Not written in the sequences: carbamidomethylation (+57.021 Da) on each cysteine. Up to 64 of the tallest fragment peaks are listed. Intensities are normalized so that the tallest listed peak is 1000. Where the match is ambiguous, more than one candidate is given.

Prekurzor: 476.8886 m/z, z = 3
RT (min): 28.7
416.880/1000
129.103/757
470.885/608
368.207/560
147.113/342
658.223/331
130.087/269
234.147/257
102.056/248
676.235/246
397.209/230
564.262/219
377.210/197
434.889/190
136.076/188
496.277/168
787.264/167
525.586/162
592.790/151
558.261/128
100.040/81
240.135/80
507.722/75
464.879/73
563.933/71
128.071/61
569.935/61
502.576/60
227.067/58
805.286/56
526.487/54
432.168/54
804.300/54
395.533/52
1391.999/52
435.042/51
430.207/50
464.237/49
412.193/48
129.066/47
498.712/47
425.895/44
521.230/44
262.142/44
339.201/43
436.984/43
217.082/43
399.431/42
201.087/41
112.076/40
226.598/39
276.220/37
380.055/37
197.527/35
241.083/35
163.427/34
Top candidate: EDCRDEKVYSK - 0.99
Formula: C58H93N17O23S
Theoretical neutral mass: 1427.6351 Da
Precursor mass error: +6.2 ppm
Bond coverage: 7 of 10
Protein: Protein-arginine deiminase type-2 (PADI2, Q9Y2J8)
Taxon: Homo sapiens
Observed mass: 1427.644 Da
Stretches of unproven order: E1-D2, C3-D5
Labelled peaks: 102.056 a1; 129.103 y1-H2O; 130.087 y1-NH3; 136.076 Y immonium; 147.113 y1; 217.082 a2; 227.067 b2-H2O; 234.147 y2; 368.207 y6-H2O²⁺; 377.210 y6²⁺; 395.533 y9³⁺; 397.209 y3; 432.168 internal-DCR; 470.885 precursor-H2O³⁺; 496.277 y4; 507.722 b8-H2O²⁺; 592.790 y9²⁺; 658.223 b5-H2O; 676.235 b5; 787.264 b6-H2O; 805.286 b6

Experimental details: The origin of the sample is Homo sapiens. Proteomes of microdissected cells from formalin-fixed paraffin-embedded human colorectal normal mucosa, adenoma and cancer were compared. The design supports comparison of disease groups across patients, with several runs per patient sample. Experimental condition: material: colorectal tissue, microdissected cells (FFPE); clinical group: adenoma. Protease: trypsin. The fragmentation method was HCD.